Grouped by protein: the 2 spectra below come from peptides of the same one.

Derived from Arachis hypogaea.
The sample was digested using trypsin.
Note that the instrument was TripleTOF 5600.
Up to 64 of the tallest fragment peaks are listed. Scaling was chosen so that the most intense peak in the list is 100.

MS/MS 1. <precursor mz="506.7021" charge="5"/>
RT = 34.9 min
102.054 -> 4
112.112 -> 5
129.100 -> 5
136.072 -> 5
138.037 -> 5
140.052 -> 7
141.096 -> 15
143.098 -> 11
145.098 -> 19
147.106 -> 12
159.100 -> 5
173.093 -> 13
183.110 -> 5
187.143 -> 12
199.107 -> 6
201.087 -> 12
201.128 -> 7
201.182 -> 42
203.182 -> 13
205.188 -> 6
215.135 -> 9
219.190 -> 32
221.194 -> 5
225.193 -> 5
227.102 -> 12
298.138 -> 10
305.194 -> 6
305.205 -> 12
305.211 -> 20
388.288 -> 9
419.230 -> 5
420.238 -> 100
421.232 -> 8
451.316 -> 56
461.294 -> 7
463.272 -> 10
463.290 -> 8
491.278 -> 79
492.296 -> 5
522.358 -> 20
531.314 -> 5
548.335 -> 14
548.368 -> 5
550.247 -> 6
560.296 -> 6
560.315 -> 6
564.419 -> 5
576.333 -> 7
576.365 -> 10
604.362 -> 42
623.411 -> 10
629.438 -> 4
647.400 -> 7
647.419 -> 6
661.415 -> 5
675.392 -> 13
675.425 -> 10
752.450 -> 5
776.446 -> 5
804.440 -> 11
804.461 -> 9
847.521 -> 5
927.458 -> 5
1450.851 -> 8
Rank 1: (+304.21)-DALAEVDK(+304.21)ITLETAK(+304.21)
Assignment confidence: 99%
Next best: none close
Marked peaks:
102.054 -> 4 (imm(E))
112.112 -> 5 (unknown)
129.100 -> 5 (unknown)
136.072 -> 5 (unknown)
138.037 -> 5 (unknown)
140.052 -> 7 (unknown)
141.096 -> 15 (unknown)
143.098 -> 11 (unknown)
145.098 -> 19 (internal TA-CO)
147.106 -> 12 (unknown)
159.100 -> 5 (unknown)
173.093 -> 13 (internal TA)
183.110 -> 5 (unknown)
187.143 -> 12 (unknown)
199.107 -> 6 (unknown)
201.087 -> 12 (internal AE)
201.128 -> 7 (unknown)
201.182 -> 42 (unknown)
203.182 -> 13 (unknown)
205.188 -> 6 (unknown)
215.135 -> 9 (unknown)
219.190 -> 32 (unknown)
221.194 -> 5 (unknown)
225.193 -> 5 (unknown)
227.102 -> 12 (unknown)
298.138 -> 10 (unknown)
305.194 -> 6 (unknown)
305.205 -> 12 (unknown)
305.211 -> 20 (cleaved tag)
388.288 -> 9 (unknown)
419.230 -> 5 (unknown)
420.238 -> 100 (b1)
421.232 -> 8 (unknown)
451.316 -> 56 (y1)
461.294 -> 7 (unknown)
463.272 -> 10 (unknown)
463.290 -> 8 (a2)
491.278 -> 79 (b2)
492.296 -> 5 (unknown)
522.358 -> 20 (y2)
531.314 -> 5 (unknown)
548.335 -> 14 (internal DK(+304.21))
548.368 -> 5 (unknown)
550.247 -> 6 (unknown)
560.296 -> 6 (unknown)
560.315 -> 6 (unknown)
564.419 -> 5 (unknown)
576.333 -> 7 (unknown)
576.365 -> 10 (a3)
604.362 -> 42 (b3)
623.411 -> 10 (y3)
629.438 -> 4 (unknown)
647.400 -> 7 (a4)
647.419 -> 6 (unknown)
661.415 -> 5 (unknown)
675.392 -> 13 (b4)
675.425 -> 10 (unknown)
752.450 -> 5 (y4)
776.446 -> 5 (a5)
804.440 -> 11 (b5)
804.461 -> 9 (unknown)
847.521 -> 5 (y5-H2O)
927.458 -> 5 (unknown)
1450.851 -> 8 (b8)

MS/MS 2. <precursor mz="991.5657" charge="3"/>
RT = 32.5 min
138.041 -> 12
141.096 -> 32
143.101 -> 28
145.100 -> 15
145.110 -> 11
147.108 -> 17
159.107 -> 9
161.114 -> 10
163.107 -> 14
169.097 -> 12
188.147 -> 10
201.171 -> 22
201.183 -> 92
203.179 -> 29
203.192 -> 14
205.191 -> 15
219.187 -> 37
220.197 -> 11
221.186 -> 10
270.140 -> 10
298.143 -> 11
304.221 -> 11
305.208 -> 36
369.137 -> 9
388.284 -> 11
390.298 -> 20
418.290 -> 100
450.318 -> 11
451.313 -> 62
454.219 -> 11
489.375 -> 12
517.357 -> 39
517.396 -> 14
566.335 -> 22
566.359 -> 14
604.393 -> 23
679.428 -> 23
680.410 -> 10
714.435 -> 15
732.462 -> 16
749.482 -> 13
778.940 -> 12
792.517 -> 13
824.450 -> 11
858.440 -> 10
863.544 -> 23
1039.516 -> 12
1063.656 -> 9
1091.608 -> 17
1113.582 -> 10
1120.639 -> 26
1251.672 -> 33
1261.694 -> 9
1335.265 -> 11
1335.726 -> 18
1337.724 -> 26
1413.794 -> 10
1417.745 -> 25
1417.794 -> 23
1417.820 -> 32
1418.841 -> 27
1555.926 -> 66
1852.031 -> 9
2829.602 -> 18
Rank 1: (+304.21)-LVSQK(+304.21)FEDPAEGEAALIDK(+304.21)
Assignment confidence: 99%
Next best: none close
Marked peaks:
138.041 -> 12 (unknown)
141.096 -> 32 (unknown)
143.101 -> 28 (unknown)
145.100 -> 15 (unknown)
145.110 -> 11 (unknown)
147.108 -> 17 (unknown)
159.107 -> 9 (unknown)
161.114 -> 10 (unknown)
163.107 -> 14 (unknown)
169.097 -> 12 (unknown)
188.147 -> 10 (unknown)
201.171 -> 22 (unknown)
201.183 -> 92 (unknown)
203.179 -> 29 (unknown)
203.192 -> 14 (unknown)
205.191 -> 15 (unknown)
219.187 -> 37 (unknown)
220.197 -> 11 (unknown)
221.186 -> 10 (unknown)
270.140 -> 10 (unknown)
298.143 -> 11 (unknown)
304.221 -> 11 (unknown)
305.208 -> 36 (cleaved tag)
369.137 -> 9 (unknown)
388.284 -> 11 (unknown)
390.298 -> 20 (a1)
418.290 -> 100 (b1)
450.318 -> 11 (unknown)
451.313 -> 62 (y1)
454.219 -> 11 (unknown)
489.375 -> 12 (a2)
517.357 -> 39 (b2)
517.396 -> 14 (unknown)
566.335 -> 22 (y2)
566.359 -> 14 (unknown)
604.393 -> 23 (b3)
679.428 -> 23 (y3)
680.410 -> 10 (unknown)
714.435 -> 15 (b4-H2O)
732.462 -> 16 (b4)
749.482 -> 13 (unknown)
778.940 -> 12 (unknown)
792.517 -> 13 (y4)
824.450 -> 11 (unknown)
858.440 -> 10 (unknown)
863.544 -> 23 (y5)
1039.516 -> 12 (unknown)
1063.656 -> 9 (unknown)
1091.608 -> 17 (unknown)
1113.582 -> 10 (unknown)
1120.639 -> 26 (y8)
1251.672 -> 33 (unknown)
1261.694 -> 9 (b18²⁺)
1335.265 -> 11 (unknown)
1335.726 -> 18 (unknown)
1337.724 -> 26 (unknown)
1413.794 -> 10 (unknown)
1417.745 -> 25 (unknown)
1417.794 -> 23 (y11)
1417.820 -> 32 (unknown)
1418.841 -> 27 (unknown)
1555.926 -> 66 (unknown)
1852.031 -> 9 (unknown)
2829.602 -> 18 (unknown)

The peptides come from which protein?
V-type proton ATPase catalytic subunit A (Ahy_A04g021649, A0A445DLJ6).

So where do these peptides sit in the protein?
DALAEVDKITLETAK (586-600), LVSQKFEDPAEGEAALIDK (669-687).

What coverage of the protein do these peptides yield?
5% coverage, from 34 of 707 residues.